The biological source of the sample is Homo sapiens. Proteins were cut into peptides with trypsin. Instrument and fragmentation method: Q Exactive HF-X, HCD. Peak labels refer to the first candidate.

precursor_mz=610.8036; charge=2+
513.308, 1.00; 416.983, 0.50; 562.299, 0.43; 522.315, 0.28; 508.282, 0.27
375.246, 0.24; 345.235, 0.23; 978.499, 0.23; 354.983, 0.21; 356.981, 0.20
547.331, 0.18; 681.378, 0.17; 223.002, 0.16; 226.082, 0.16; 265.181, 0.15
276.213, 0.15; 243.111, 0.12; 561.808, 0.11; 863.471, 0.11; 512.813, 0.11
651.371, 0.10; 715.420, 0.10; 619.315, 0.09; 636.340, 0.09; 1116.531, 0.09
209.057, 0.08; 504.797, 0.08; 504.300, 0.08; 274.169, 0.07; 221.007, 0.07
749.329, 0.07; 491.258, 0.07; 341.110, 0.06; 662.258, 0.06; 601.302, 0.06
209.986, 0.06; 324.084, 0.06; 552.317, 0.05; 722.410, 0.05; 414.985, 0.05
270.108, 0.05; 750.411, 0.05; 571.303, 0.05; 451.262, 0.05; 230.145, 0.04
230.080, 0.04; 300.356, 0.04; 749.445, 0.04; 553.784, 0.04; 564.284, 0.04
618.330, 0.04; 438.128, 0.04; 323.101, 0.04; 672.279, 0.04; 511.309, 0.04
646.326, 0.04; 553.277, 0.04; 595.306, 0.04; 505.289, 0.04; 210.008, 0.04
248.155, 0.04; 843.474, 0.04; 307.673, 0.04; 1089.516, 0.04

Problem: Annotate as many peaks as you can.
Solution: {"y2": 265.181, "y3": 451.262, "y4": 508.282, "y5": 636.340, "y7": 863.471, "y8": 978.499, "y9++": 553.784, "b2": 243.111, "y2-NH3": 248.155, "y4-NH3": 491.258, "y5-NH3": 619.315, "y9-NH3": 1089.516, "b2-NH3": 226.082, "b3-NH3": 341.110}

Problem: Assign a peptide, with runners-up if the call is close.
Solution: NQDNLQGWNK(+4)
Est. probability: 0.99

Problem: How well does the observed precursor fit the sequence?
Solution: The expected m/z is 610.8015, making the error +3.5 ppm.

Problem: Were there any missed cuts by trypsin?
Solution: None were missed.

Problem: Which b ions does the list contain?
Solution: b2.